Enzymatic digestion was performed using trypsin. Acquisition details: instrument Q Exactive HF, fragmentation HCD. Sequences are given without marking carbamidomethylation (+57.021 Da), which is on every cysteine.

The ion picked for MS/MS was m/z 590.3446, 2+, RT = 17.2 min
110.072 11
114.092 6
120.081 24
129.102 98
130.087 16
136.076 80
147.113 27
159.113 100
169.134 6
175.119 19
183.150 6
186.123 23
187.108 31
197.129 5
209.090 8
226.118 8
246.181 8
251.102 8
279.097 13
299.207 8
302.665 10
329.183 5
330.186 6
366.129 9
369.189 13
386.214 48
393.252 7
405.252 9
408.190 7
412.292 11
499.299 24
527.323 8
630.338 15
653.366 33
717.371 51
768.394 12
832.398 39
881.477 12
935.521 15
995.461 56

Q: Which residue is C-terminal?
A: Lysine, i.e. K.

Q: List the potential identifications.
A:
  LGKIDPYFVK: 99%

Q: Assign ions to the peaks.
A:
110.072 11 unknown
114.092 6 unknown
120.081 24 imm. F
129.102 98 y1-18
130.087 16 y1-17
136.076 80 imm. Y
147.113 27 y1
159.113 100 unknown
169.134 6 unknown
175.119 19 unknown
183.150 6 unknown
186.123 23 unknown
187.108 31 unknown
197.129 5 unknown
209.090 8 unknown
226.118 8 unknown
246.181 8 y2
251.102 8 unknown
279.097 13 unknown
299.207 8 b3
302.665 10 unknown
329.183 5 unknown
330.186 6 unknown
366.129 9 unknown
369.189 13 unknown
386.214 48 unknown
393.252 7 y3
405.252 9 unknown
408.190 7 internal PYF
412.292 11 b4
499.299 24 unknown
527.323 8 b5
630.338 15 unknown
653.366 33 y5
717.371 51 unknown
768.394 12 y6
832.398 39 unknown
881.477 12 y7
935.521 15 unknown
995.461 56 unknown
Likely co-fragmented peptide: SVYDSMLPNR, charge 2, m/z 591.29; its peaks: y1 175.119, b2 187.108, y3 386.214, y4 499.299, y5 630.338, y6 717.371, y7 832.398, y8 995.461